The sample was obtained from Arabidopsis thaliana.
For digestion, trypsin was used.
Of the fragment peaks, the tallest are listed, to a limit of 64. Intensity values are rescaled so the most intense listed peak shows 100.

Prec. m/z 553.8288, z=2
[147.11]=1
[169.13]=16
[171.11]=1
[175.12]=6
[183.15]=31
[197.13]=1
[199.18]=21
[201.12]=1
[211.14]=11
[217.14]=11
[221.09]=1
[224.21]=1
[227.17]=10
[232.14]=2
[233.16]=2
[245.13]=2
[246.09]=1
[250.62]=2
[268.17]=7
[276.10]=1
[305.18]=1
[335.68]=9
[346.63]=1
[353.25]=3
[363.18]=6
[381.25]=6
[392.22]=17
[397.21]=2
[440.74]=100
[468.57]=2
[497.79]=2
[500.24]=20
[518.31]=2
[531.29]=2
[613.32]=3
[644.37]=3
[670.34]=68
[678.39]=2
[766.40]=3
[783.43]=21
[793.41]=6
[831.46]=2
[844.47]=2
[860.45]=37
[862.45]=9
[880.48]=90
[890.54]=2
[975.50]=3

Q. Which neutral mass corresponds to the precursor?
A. 1105.643 Da [(m/z − 1.00728) × 2].

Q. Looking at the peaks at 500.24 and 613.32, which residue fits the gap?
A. The residue matching the gap of 113.08 is leucine or isoleucine (L/I), residue mass 113.08.

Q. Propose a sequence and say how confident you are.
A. ILPIGIHMGR
Match confidence: 99%
Could also be: -

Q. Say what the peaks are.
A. 171.11 -> int(IG); 175.12 -> y1; 183.15 -> int(LP-CO); 199.18 -> a2; 211.14 -> int(LP); 227.17 -> b2; 232.14 -> y2; 268.17 -> int(PIG); 335.68 -> y6 2+; 363.18 -> y3; 381.25 -> int(LPIG); 392.22 -> y7 2+; 440.74 -> y8 2+; 500.24 -> y4; 518.31 -> int(PIGIH); 613.32 -> y5; 670.34 -> y6; 766.40 -> y7-NH3; 783.43 -> y7; 880.48 -> y8

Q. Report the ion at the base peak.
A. Peak at m/z 440.74, assigned y8 2+: the last 8 residues (PIGIHMGR), charge 2+.